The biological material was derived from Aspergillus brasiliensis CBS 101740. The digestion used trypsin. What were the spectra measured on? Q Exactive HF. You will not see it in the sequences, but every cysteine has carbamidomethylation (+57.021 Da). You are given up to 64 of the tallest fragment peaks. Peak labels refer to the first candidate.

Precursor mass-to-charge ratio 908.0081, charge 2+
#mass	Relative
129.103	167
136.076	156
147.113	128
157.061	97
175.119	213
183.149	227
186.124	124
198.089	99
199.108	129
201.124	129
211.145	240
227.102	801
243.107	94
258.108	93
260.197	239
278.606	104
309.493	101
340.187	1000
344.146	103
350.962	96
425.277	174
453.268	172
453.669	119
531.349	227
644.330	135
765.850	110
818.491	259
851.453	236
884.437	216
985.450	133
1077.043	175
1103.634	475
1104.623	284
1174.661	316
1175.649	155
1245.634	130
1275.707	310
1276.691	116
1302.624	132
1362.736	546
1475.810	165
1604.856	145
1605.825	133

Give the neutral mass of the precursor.
It is 1814.002 Da, since (m/z − 1.00728) × 2 gives that value.

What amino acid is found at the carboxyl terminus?
Lysine, symbol K.

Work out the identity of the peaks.
y1 +K (147.113); y2 +L (260.197); y5 +SAI (531.349); y8 +STV (818.491); y11 +GDI (1103.634); y12 +A (1174.661); y13 +T (1275.707); y14 +S (1362.736); y15 +I (1475.810); y16 +E (1604.856); y17++ +P (851.453); b2 +IP (211.145); b3 +E (340.187); b4 +I (453.268); b9 (884.437); y1-H2O (129.103); a2 (183.149); internal PE-CO (199.108); internal IS (201.124); internal PE (227.102)

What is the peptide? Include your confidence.
1. IPEISTAGDISTVSAILK (prob. 0.99)

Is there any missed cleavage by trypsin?
No missed cleavages.

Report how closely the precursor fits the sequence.
The m/z calculates to 908.0091, so the error is -1.1 ppm.